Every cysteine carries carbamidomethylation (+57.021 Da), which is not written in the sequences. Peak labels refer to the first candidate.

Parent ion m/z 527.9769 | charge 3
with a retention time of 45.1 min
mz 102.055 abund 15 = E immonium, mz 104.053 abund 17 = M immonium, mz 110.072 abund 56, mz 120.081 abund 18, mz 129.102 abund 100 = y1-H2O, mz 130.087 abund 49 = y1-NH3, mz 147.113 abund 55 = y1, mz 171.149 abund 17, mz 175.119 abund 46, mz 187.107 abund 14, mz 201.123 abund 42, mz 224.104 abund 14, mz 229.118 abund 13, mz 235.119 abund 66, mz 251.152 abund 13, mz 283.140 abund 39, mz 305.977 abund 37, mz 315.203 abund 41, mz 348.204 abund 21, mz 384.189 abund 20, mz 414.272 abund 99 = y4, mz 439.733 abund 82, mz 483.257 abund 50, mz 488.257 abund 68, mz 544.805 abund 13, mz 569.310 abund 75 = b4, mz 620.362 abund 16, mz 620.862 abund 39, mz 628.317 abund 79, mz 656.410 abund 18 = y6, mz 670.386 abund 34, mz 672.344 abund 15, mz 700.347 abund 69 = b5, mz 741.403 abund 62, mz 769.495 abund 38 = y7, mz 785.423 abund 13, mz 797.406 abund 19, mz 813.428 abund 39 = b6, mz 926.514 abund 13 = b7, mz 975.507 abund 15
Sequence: [Acetyl]-RQLEMILNKPGLK
Certainty: fair, 65%

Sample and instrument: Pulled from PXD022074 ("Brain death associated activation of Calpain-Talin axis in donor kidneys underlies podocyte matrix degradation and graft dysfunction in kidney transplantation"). Sampled organism(s): Homo sapiens. Conditions of this sample: run type: fraction series; material: kidney cortex biopsy, pooled; fraction: gel slice 16. Protein cleavage by trypsin. The measurements were made on Q Exactive HF.